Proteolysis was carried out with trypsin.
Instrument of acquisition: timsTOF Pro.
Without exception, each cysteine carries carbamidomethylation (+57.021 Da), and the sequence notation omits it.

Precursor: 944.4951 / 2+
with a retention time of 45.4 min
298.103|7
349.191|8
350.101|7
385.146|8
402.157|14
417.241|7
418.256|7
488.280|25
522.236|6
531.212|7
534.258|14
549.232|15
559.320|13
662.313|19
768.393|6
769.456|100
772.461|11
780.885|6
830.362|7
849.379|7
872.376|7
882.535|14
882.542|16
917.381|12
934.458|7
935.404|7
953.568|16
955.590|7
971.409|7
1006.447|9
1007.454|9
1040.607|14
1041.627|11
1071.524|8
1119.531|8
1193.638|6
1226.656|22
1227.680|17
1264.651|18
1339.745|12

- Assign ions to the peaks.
  417.241 y3 +LER; 488.280 y4 +A; 559.320 y5 +A; 769.456 y7 +PL; 882.542 y8 +I; 953.568 y9 +A; 1040.607 y10 +S; 1226.656 y12 +DA; 1339.745 y13 +I; 402.157 b4; 549.232 b5 +F; 662.313 b6 +I; 935.404 b9 +DAS; 1006.447 b10 +A; 1119.531 b11 +I; 298.103 b3-17; 531.212 b5-18; 830.362 b8-18; 1007.454 b10 M+1

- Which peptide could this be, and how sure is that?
  GQESFIDASAIPLAALER (secure, 99%)

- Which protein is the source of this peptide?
  TonB-dependent receptor (CCNA_00615, A0A0H3C5V2), residues 179 to 196.